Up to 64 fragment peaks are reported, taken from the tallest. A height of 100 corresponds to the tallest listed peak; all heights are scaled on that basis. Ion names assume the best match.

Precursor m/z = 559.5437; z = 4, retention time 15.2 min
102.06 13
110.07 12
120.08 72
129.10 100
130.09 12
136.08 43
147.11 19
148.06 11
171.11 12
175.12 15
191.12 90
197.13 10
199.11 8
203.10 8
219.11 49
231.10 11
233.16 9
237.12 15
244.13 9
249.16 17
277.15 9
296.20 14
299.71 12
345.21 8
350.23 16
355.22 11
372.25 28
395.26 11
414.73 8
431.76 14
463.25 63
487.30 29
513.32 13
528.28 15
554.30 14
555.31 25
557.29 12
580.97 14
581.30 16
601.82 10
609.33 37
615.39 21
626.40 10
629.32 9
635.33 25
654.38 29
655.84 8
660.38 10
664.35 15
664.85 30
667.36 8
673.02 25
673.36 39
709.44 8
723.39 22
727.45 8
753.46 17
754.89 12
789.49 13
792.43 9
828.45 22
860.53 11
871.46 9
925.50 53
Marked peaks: imm E (102.06), imm H (110.07), imm F (120.08), y1-18 (129.10), y1-17 (130.09), imm Y (136.08), y1 (147.11), a2 (191.12), b2 (219.11), y17^3+ (528.28), y18^3+ (557.29), y19^3+ (580.97), y19^3+ iso1 (581.30), y21^3+ (673.02), y21^3+ iso1 (673.36), y16^2+ (723.39), y8 (789.49), y9 (860.53)
First choice: AFLYASHGAADEAAASGKKGGKK
Chance of being right: 90%
Also possible: none found
Formula: C98H155N29O31; Theoretical neutral mass: 2234.1444 Da; Error: +0.6 ppm; Share of listed intensity explained: 43%
Likely also present: RVKELTYQTEEDKKNVVR, charge 4, m/z 559.56; its peaks: y1 (175.12), y4 (487.30), b4 (513.32), y5 (615.39), b6 (727.45)

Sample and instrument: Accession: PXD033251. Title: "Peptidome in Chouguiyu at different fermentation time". Derived from Siniperca chuatsi. Conditions of this sample: material: fermented fish (Chouguiyu); treatment: spontaneous fermentation; time: 8 days fermentation; extract: peptide extract (0.01 M HCl, ethanol deproteinised). These are peptides measured without any protease digest. Data were collected with HCD fragmentation on Q Exactive HF.